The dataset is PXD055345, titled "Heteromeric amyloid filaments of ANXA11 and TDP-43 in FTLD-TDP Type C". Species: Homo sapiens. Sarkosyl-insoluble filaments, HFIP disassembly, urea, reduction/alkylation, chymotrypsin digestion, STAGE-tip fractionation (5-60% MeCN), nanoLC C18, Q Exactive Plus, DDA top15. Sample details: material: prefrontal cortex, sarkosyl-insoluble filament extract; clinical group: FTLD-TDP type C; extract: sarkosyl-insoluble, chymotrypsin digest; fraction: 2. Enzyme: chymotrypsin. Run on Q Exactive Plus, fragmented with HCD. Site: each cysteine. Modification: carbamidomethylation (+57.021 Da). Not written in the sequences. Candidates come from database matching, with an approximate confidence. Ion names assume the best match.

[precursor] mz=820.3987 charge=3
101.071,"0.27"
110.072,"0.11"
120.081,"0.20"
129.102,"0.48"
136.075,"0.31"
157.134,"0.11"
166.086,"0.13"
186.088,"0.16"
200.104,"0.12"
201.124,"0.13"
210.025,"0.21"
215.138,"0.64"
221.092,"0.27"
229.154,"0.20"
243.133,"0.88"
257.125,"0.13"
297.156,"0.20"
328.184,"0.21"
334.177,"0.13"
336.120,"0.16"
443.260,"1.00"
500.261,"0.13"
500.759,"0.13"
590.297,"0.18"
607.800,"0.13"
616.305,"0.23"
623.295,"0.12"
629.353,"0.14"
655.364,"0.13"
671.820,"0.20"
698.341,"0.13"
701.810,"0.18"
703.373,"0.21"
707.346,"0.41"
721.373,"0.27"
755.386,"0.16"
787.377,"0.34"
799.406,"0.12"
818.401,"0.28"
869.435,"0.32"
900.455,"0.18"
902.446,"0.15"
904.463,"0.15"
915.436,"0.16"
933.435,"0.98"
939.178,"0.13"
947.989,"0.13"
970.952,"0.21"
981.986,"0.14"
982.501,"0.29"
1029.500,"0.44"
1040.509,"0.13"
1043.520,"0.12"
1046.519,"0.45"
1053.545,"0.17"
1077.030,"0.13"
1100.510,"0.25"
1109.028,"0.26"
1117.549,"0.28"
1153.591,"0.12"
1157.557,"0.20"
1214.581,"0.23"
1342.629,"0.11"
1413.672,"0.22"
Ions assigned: y4 = 443.260 | y5 +M[Oxidation] = 590.297 | y6 +L = 703.373 | y7 +D = 818.401 | y8 +D = 933.435 | y9 +I = 1046.519 | y10 +A = 1117.549 | y18++ = 1043.520 | y19++ +M = 1109.028 | b2 +IE = 243.133 | b6 = 787.377 | b7 +L = 900.455 | b8 +E = 1029.500 | b9 +Q = 1157.557 | b10 +G = 1214.581 | b10++ = 607.800 | b11 +Q = 1342.629 | b11++ = 671.820 | b12 +A = 1413.672 | b12++ = 707.346 | y1-H2O = 129.102 | y8-CH4SO = 869.435 | y8-H2O = 915.436 | y10-NH3 = 1100.510 | y19-CH4SO++ = 1077.030 | b12-H2O++ = 698.341 | b13-NH3++ = 755.386 | a2 = 215.138 | internal QG = 186.088 | internal QA = 200.104 | internal GQA = 257.125 | internal PAQ = 297.156 | immonium Q = 101.071
Best match: IEMEQRLEQGQAIDDLM[Oxidation]PAQK
Confidence: near certain
Alternative assignments: n/a
Elemental formula: C102H171N29O37S2
Calculated mass: 2458.1832 Da
Explained intensity: 66%
Cleavages seen: 14 of 20
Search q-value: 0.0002
Order not shown by the fragments: I1-E2, E4-R6, P18-K21